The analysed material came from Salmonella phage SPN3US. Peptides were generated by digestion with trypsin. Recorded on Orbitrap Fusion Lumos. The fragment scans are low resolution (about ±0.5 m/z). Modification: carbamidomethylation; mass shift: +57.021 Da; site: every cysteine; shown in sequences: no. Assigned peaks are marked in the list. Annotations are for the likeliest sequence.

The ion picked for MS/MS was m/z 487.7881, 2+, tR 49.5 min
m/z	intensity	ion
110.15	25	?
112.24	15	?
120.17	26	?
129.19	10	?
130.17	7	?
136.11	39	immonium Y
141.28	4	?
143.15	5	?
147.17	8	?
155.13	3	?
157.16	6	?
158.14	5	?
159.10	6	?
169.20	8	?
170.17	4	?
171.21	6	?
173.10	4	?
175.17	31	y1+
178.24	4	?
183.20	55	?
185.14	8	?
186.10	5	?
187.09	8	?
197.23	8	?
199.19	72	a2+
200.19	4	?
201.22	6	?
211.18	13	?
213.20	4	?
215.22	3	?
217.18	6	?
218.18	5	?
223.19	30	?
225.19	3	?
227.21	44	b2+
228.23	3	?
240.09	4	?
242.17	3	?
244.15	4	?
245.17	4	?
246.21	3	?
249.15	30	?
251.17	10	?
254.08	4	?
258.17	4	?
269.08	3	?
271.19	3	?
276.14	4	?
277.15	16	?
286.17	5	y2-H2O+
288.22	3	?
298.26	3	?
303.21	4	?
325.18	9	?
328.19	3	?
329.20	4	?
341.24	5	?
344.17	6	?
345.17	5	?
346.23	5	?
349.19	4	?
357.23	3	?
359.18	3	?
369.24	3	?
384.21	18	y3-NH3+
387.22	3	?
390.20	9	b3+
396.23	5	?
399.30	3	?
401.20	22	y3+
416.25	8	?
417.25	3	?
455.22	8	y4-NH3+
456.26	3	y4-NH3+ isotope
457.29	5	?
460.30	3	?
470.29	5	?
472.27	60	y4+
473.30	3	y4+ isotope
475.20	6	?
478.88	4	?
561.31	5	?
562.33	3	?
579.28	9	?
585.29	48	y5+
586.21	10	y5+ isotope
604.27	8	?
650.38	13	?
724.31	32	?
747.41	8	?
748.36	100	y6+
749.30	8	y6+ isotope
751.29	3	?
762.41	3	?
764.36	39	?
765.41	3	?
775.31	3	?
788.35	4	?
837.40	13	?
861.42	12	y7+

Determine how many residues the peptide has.
The peptide is 8 residues long.

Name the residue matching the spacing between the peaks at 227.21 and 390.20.
The residue mass of tyrosine (Y) is 163.06, which matches the gap of 162.99.

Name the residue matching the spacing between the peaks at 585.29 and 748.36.
The observed gap, 163.07, agrees with the residue mass of tyrosine (Y), 163.06.

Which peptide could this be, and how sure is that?
LLYIAPER, almost certain

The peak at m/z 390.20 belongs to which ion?
m/z: 390.20 | Ion: b3+ | Description: the first 3 residues (LLY), charge 1+